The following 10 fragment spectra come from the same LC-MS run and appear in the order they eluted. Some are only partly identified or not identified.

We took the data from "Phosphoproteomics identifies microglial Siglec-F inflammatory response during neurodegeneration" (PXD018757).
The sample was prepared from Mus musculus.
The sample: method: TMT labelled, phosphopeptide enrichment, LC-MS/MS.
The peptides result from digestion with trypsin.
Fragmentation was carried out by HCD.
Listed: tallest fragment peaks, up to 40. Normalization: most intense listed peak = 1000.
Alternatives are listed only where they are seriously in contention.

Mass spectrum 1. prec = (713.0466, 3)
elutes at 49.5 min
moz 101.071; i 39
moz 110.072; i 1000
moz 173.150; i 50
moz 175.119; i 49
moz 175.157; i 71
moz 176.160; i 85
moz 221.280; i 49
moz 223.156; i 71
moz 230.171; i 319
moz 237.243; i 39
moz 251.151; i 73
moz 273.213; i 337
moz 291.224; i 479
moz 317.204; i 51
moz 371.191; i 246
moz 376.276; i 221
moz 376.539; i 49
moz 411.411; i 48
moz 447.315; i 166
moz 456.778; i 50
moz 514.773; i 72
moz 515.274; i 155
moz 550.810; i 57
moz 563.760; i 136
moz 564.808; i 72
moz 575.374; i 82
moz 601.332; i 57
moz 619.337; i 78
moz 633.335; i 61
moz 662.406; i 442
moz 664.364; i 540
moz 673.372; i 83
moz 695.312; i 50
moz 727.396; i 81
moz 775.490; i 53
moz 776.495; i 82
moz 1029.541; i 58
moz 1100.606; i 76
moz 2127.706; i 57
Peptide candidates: {"[TMT6plex]-RTS[Phospho]TQENVHLSQAK[TMT6plex]": "possible, 40%", "[TMT6plex]-RT[Phospho]STQENVHLSQAK[TMT6plex]": "unlikely, 30%", "[TMT6plex]-RTST[Phospho]QENVHLSQAK[TMT6plex]": "unlikely, 25%"}
From protein: Membrane-bound glycerophospholipid O-acyltransferase 2 (Mboat2, Q8R3I2)
Position in protein: 470-483
Organism: Mus musculus
Fragment annotation (top candidate): 101.07 [immonium Q] | 110.07 [immonium H] | 230.17 [cleaved tag] | 376.28 [y_1] | 447.32 [y_2] | 456.78 [y_6++] | 514.77 [b_7-H3PO4++] | 563.76 [b_7++] | 575.37 [y_3] | 619.34 [y_9-NH3++] | 662.41 [y_4] | 775.49 [y_5]

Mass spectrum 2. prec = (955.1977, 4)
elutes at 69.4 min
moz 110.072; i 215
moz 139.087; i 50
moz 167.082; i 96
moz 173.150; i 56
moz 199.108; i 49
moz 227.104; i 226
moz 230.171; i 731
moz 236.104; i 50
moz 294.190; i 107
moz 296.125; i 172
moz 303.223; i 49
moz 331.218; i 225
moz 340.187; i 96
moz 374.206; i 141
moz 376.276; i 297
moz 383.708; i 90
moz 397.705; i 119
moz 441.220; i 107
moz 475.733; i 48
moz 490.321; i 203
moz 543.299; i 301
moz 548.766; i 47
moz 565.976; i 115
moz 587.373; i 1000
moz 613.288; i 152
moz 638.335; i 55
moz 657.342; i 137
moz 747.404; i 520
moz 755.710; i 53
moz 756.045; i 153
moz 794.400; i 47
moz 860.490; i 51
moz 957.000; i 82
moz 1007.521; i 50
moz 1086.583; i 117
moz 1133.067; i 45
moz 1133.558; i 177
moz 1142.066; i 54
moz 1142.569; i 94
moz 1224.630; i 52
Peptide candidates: {"[TMT6plex]-TPDGGHSSQEIK[TMT6plex]SETS[Phospho]SNPSS[Phospho]PEIC[Carbamidomethyl]PNK[TMT6plex]": "unlikely, 20%", "[TMT6plex]-TPDGGHSSQEIK[TMT6plex]S[Phospho]ETSSNPSS[Phospho]PEIC[Carbamidomethyl]PNK[TMT6plex]": "unlikely, 20%", "[TMT6plex]-TPDGGHSSQEIK[TMT6plex]SETSS[Phospho]NPSS[Phospho]PEIC[Carbamidomethyl]PNK[TMT6plex]": "unlikely, 15%", "[TMT6plex]-TPDGGHSSQEIK[TMT6plex]SET[Phospho]SSNPSS[Phospho]PEIC[Carbamidomethyl]PNK[TMT6plex]": "unlikely, 15%"}
Fragment annotation (top candidate): 110.07 [immonium H] | 199.11 [int PE-CO] | 227.10 [int PE] | 230.17 [cleaved tag] | 294.19 [y_3++] | 303.22 [a_1] | 331.22 [b_1] | 340.19 [int PEI] | 374.21 [y_4++] | 376.28 [y_1] | 397.71 [b_6++] | 441.22 [b_7++] | 475.73 [b_8-H2O++] | 490.32 [y_2] | 543.30 [b_3] | 548.77 [b_9++] | 565.98 [b_12+++] | 587.37 [y_3] | 613.29 [b_10++] | 657.34 [b_5] | 747.40 [y_4] | 794.40 [b_6] | 860.49 [y_5] | 1086.58 [y_7] | 1142.07 [b_18-H3PO4++] | 1142.57 [b_18-H3PO4++ isotope]

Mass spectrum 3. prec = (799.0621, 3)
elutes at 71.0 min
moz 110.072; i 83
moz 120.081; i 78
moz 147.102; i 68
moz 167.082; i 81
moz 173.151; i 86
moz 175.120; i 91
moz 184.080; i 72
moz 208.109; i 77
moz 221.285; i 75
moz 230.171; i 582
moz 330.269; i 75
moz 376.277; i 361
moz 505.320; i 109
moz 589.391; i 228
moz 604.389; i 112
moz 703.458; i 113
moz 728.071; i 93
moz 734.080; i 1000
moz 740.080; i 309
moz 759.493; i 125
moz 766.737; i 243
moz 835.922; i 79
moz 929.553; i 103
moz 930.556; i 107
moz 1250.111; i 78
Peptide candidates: {"[TMT6plex]-SSRRSSS[Phospho]ELS[Phospho]PEVVEK[TMT6plex]": "unlikely, 15%", "[TMT6plex]-S[Phospho]SRRSSSELS[Phospho]PEVVEK[TMT6plex]": "unlikely, 10%", "[TMT6plex]-SSRRS[Phospho]SSELS[Phospho]PEVVEK[TMT6plex]": "unlikely, 10%", "[TMT6plex]-SS[Phospho]RRSSSELS[Phospho]PEVVEK[TMT6plex]": "unlikely, 10%"}
Fragment annotation (top candidate): 230.17 [cleaved tag] | 376.28 [y_1] | 505.32 [y_2] | 604.39 [y_3] | 703.46 [y_4] | 929.55 [y_6] | 930.56 [y_6 isotope]

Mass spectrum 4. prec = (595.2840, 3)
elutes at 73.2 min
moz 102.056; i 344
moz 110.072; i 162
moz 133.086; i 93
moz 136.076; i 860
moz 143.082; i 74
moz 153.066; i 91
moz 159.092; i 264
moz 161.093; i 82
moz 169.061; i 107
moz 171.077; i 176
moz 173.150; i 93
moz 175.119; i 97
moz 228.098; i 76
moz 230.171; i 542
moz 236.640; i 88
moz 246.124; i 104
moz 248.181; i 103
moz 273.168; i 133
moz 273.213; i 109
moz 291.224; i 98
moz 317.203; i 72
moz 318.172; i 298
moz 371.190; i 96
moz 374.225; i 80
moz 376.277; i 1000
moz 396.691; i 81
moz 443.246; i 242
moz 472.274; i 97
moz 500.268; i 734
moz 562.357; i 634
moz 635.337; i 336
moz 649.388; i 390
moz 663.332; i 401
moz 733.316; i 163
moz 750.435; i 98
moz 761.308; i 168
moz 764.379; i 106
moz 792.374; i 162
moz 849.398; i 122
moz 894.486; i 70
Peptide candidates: {"[TMT6plex]-SGS[Phospho]GYEGSTSWK[TMT6plex]": "confident, 99%"}
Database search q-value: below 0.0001
From protein: C-type lectin domain family 2 member L (Clec2l, P0C7M9)
Position in protein: 45-56
Organism: Mus musculus
Fragment annotation: 102.06 [immonium E] | 136.08 [immonium Y] | 159.09 [immonium W] | 230.17 [cleaved tag] | 273.17 [y_2-NH3++] | 317.20 [b_1] | 374.23 [b_2] | 376.28 [y_1] | 443.25 [b_3-H3PO4] | 500.27 [b_4-H3PO4] | 562.36 [y_2] | 649.39 [y_3] | 663.33 [b_5-H3PO4] | 733.32 [a_5] | 750.44 [y_4] | 761.31 [b_5] | 792.37 [b_6-H3PO4] | 849.40 [b_7-H3PO4] | 894.49 [y_6]

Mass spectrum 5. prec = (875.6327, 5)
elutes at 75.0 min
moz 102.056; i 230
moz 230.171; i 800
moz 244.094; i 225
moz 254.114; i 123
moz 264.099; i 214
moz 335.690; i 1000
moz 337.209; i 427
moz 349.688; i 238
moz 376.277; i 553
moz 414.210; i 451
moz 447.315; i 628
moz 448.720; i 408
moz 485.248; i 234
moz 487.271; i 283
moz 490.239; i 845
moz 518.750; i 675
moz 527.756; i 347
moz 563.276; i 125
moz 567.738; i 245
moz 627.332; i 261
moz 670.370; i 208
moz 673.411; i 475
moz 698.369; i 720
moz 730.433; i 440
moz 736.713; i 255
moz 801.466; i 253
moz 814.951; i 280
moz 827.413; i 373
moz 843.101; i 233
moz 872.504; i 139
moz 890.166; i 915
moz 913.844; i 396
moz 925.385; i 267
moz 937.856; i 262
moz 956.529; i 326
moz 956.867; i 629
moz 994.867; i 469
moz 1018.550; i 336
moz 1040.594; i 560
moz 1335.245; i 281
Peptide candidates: {"[TMT6plex]-AGEAS[Phospho]AEST[Phospho]GAADGAAPEEGEAK[TMT6plex]K[TMT6plex]TEAPAAAGPEAK[TMT6plex]": "unlikely, 35%", "[TMT6plex]-AGEAS[Phospho]AESTGAADGAAPEEGEAK[TMT6plex]K[TMT6plex]T[Phospho]EAPAAAGPEAK[TMT6plex]": "unlikely, 25%", "[TMT6plex]-AGEAS[Phospho]AES[Phospho]TGAADGAAPEEGEAK[TMT6plex]K[TMT6plex]TEAPAAAGPEAK[TMT6plex]": "unlikely, 25%"}
From protein: Brain acid soluble protein 1 (Basp1, Q91XV3)
Position in protein: 124-159
Organism: Mus musculus
Fragment annotation (top candidate): 102.06 [immonium E] | 230.17 [cleaved tag] | 244.09 [int ADG] | 337.21 [y_4++] | 376.28 [y_1] | 447.32 [y_2] | 487.27 [b_3] | 627.33 [b_5-H3PO4] | 673.41 [y_4] | 698.37 [b_6-H3PO4] | 730.43 [y_5] | 801.47 [y_6] | 827.41 [b_7-H3PO4] | 872.50 [y_7] | 890.17 [y_20+++] | 913.84 [y_21+++] | 925.39 [b_7] | 956.53 [y_23+++] | 956.87 [y_23+++ isotope] | 994.87 [y_24+++] | 1018.55 [y_25+++] | 1040.59 [y_9]

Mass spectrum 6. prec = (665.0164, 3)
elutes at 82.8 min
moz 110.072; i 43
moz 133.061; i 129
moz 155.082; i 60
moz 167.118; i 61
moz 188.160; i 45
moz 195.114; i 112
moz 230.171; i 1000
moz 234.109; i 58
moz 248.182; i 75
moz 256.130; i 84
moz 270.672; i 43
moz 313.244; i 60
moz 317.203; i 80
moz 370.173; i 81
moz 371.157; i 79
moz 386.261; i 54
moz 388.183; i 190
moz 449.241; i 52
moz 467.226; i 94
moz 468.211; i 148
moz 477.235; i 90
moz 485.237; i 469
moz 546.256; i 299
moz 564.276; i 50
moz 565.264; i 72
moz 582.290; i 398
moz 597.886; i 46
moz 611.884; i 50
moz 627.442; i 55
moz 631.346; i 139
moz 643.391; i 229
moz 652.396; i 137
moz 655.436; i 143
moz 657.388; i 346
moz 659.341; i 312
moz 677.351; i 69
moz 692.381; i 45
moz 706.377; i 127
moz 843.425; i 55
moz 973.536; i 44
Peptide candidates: {"[TMT6plex]-SC[Carbamidomethyl]SIPS[Phospho]IK[TMT6plex]PPPGTN": "likely, 70%", "[TMT6plex]-SC[Carbamidomethyl]S[Phospho]IPSIK[TMT6plex]PPPGTN": "unlikely, 25%"}
From protein: Keratin-like protein KRT222 (Krt222, Q8CCX5)
Position in protein: 281-294
Organism: Mus musculus
Fragment annotation (top candidate): 133.06 [y_1] | 155.08 [int PG] | 167.12 [int PP-CO] | 195.11 [int PP] | 230.17 [cleaved tag] | 234.11 [y_2] | 256.13 [int PGT] | 317.20 [b_1] | 370.17 [y_4-H2O] | 371.16 [y_4-NH3] | 388.18 [y_4] | 449.24 [a_2] | 467.23 [y_5-H2O] | 468.21 [y_5-NH3] | 477.24 [b_2] | 485.24 [y_5] | 546.26 [b_3-H2O] | 564.28 [y_6-H2O] | 565.26 [y_6-NH3] | 582.29 [y_6] | 657.39 [b_8-H3PO4++] | 659.34 [precursor-NH3+++] | 677.35 [b_4] | 706.38 [b_8++] | 843.43 [b_6-H3PO4]

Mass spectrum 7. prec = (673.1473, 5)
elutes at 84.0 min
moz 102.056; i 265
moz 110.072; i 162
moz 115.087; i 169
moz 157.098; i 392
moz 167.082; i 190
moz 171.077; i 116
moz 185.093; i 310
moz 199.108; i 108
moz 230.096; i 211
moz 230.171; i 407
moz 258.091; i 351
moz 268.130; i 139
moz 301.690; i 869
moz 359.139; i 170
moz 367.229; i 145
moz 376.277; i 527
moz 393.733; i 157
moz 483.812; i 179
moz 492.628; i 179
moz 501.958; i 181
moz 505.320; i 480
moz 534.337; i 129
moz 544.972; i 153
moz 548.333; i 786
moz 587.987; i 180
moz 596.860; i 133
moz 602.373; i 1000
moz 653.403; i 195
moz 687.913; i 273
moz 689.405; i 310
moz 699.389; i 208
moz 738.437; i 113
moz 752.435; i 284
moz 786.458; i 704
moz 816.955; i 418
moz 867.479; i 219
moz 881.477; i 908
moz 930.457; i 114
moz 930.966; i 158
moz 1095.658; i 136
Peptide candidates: {"[TMT6plex]-HIK[TMT6plex]EEPLS[Phospho]EEEPC[Carbamidomethyl]TSTAVPSPEK[TMT6plex]": "confident, 99%"}
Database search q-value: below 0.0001
From protein: Nucleolar protein 58 (Nop58, Q6DFW4)
Position in protein: 502-524
Organism: Mus musculus
Fragment annotation: 102.06 [immonium E] | 110.07 [immonium H] | 157.10 [int PS-CO] | 167.08 [int PS-H2O] | 185.09 [int PS] | 230.10 [int PC[Carbamidomethyl]-CO] | 230.17 [cleaved tag] | 258.09 [int PC[Carbamidomethyl]] | 301.69 [y_3++] | 359.14 [int PC[Carbamidomethyl]T] | 367.23 [b_1] | 376.28 [y_1] | 393.73 [y_5++] | 483.81 [b_4++] | 505.32 [y_2] | 548.33 [b_5++] | 596.86 [b_6++] | 602.37 [y_3] | 653.40 [b_7++] | 687.91 [b_8-H3PO4++] | 689.41 [y_4] | 752.44 [b_9-H3PO4++] | 786.46 [y_5] | 816.96 [b_10-H3PO4++] | 881.48 [b_11-H3PO4++] | 930.46 [b_11++] | 930.97 [b_11++ isotope] | 1095.66 [b_5]

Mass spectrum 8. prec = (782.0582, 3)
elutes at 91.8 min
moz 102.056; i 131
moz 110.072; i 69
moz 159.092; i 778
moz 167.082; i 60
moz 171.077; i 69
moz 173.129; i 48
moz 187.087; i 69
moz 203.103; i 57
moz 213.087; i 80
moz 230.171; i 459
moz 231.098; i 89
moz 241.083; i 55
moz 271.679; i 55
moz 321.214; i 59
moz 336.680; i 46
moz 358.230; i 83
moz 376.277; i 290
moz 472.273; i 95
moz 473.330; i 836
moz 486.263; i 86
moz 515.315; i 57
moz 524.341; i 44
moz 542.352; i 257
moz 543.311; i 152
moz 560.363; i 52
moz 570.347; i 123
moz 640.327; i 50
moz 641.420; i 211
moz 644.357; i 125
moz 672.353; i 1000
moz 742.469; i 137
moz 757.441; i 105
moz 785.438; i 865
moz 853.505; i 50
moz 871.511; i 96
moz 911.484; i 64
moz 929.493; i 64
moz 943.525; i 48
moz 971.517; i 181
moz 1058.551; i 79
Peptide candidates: {"[TMT6plex]-QNAEIWSSTEETVS[Phospho]PK[TMT6plex]": "confident, 99%"}
From protein: Sorbin and SH3 domain-containing protein 2 (Sorbs2, Q3UTJ2)
Position in protein: 443-458
Organism: Mus musculus
Fragment annotation: 102.06 [immonium E] | 159.09 [immonium W] | 203.10 [int TE-CO] | 213.09 [int TE-H2O] | 230.17 [cleaved tag] | 231.10 [int TE] | 271.68 [y_3-H3PO4++] | 321.21 [y_4-H3PO4++] | 358.23 [b_1] | 376.28 [y_1] | 472.27 [b_2] | 473.33 [y_2] | 515.32 [a_3] | 542.35 [y_3-H3PO4] | 543.31 [b_3] | 640.33 [y_3] | 641.42 [y_4-H3PO4] | 644.36 [a_4] | 672.35 [b_4] | 742.47 [y_5-H3PO4] | 757.44 [a_5] | 785.44 [b_5] | 871.51 [y_6-H3PO4] | 943.53 [a_6] | 971.52 [b_6] | 1058.55 [b_7]

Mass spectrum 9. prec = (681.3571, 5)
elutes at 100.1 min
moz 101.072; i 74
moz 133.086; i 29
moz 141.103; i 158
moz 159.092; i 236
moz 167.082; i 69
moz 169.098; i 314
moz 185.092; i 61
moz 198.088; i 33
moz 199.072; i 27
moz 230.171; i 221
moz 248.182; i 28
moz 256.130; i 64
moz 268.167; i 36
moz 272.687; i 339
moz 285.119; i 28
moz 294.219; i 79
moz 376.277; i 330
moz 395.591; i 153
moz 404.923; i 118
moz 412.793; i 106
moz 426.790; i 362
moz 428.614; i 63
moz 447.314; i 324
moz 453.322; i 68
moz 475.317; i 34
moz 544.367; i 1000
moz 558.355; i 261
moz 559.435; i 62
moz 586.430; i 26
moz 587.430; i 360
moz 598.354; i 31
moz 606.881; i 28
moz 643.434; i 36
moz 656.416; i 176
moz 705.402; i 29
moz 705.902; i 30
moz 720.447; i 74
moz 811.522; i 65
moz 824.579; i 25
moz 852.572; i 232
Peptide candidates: {"[TMT6plex]-K[TMT6plex]PPAPPS[Phospho]PVQSQSPSTNWS[Phospho]PAVPAK[TMT6plex]": "possible, 55%", "[TMT6plex]-K[TMT6plex]PPAPPS[Phospho]PVQSQS[Phospho]PSTNWSPAVPAK[TMT6plex]": "unlikely, 30%", "[TMT6plex]-K[TMT6plex]PPAPPS[Phospho]PVQSQSPS[Phospho]TNWSPAVPAK[TMT6plex]": "unlikely, 5%"}
From protein: Serine/arginine repetitive matrix protein 1 (Srrm1, Q52KI8)
Position in protein: 804-828
Organism: Mus musculus
Fragment annotation (top candidate): 101.07 [immonium Q] | 141.10 [int PA-CO] | 159.09 [immonium W] | 167.08 [int SP-H2O] | 169.10 [int PA] | 185.09 [int SP] | 230.17 [cleaved tag] | 268.17 [int PAV] | 272.69 [y_3++] | 294.22 [b_1++] | 376.28 [y_1] | 426.79 [b_4++] | 447.31 [y_2] | 475.32 [b_5++] | 544.37 [y_3] | 558.36 [b_7-H3PO4++] | 559.44 [a_1] | 587.43 [b_1] | 606.88 [b_8-H3PO4++] | 643.43 [y_4] | 656.42 [b_9-H3PO4++] | 705.40 [b_9++] | 705.90 [b_9++ isotope] | 720.45 [b_10-H3PO4++] | 811.52 [y_6] | 824.58 [a_4] | 852.57 [b_4]

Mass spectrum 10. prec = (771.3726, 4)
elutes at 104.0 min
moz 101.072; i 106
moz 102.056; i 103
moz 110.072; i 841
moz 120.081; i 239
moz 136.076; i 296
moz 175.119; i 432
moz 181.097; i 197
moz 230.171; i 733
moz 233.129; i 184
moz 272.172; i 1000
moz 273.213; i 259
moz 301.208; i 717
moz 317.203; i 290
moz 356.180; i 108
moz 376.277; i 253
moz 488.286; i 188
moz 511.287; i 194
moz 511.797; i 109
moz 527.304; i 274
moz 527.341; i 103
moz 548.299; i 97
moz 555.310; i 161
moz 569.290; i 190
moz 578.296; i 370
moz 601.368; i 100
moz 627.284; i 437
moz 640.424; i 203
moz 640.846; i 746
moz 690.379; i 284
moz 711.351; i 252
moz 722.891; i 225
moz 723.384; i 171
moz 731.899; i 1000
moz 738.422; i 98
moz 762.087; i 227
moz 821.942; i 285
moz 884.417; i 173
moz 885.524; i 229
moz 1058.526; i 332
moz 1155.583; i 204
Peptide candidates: {"[TMT6plex]-SPLLSASHSGNVT[Phospho]PTAPPYLQESS[Phospho]PR": "likely, 70%", "[TMT6plex]-SPLLSASHSGNVT[Phospho]PTAPPYLQES[Phospho]SPR": "unlikely, 25%"}
From protein: Type 2 phosphatidylinositol 4,5-bisphosphate 4-phosphatase (Pip4p2, Q9CZX7)
Position in protein: 10-35
Organism: Mus musculus
Fragment annotation (top candidate): 101.07 [immonium Q] | 102.06 [immonium E] | 110.07 [immonium H] | 136.08 [immonium Y] | 175.12 [y_1] | 230.17 [cleaved tag] | 272.17 [y_2] | 317.20 [b_1] | 511.80 [b_8++] | 527.34 [b_3] | 555.31 [b_9++] | 578.30 [y_10-H3PO4++] | 627.28 [y_10++] | 640.42 [b_4] | 640.85 [b_11++] | 690.38 [b_12++] | 731.90 [b_13-H3PO4++] | 885.52 [b_7] | 1058.53 [y_9-H3PO4] | 1155.58 [y_10-H3PO4]